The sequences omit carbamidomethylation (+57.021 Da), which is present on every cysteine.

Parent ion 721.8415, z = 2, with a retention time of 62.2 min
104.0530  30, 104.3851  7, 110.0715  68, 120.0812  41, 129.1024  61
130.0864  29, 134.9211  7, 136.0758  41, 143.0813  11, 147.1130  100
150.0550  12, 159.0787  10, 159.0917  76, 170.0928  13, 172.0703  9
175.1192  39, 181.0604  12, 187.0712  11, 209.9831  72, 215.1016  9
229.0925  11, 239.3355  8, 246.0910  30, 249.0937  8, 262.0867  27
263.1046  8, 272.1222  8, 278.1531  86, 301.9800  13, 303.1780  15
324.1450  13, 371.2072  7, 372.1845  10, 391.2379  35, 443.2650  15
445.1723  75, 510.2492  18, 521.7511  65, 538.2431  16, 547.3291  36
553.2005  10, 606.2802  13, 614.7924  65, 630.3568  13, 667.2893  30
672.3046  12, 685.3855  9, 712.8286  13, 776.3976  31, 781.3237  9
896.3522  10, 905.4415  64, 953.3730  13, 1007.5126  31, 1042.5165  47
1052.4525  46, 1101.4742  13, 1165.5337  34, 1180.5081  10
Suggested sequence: VDWHENDGVLMK (prob. 0.99)
Formula: C63H95N17O20S
Mass error: +1.7 ppm
Explained intensity: 63%
Cleavages seen: 11 of 11
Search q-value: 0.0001
Observed mass: 1441.668 Da
Residues whose order the peaks leave open: none
Peak assignments:
| m/z | ion |
|---|---|
| 104.0530 | immonium M |
| 110.0715 | immonium H |
| 129.1024 | y1-H2O |
| 130.0864 | y1-NH3 |
| 147.1130 | y1 |
| 159.0917 | immonium W |
| 215.1016 | b2 |
| 272.1222 | internal DGV |
| 278.1531 | y2 |
| 324.1450 | internal WH |
| 391.2379 | y3 |
| 510.2492 | a4 |
| 521.7511 | y9^2+ |
| 538.2431 | b4 |
| 547.3291 | y5 |
| 606.2802 | y10-NH3^2+ |
| 614.7924 | y10^2+ |
| 667.2893 | b5 |
| 672.3046 | y11^2+ |
| 712.8286 | p-H2O^2+ |
| 776.3976 | y7 |
| 781.3237 | b6 |
| 896.3522 | b7 |
| 905.4415 | y8 |
| 953.3730 | b8 |
| 1042.5165 | y9 |
| 1052.4525 | b9 |
| 1165.5337 | b10 |

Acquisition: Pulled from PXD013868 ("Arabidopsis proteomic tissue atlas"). Sample from Arabidopsis thaliana. The sample: strain: Columbia-0; genotype: wild type. Digestion: trypsin. Peptides were fragmented with HCD and the spectra were recorded on Q Exactive HF.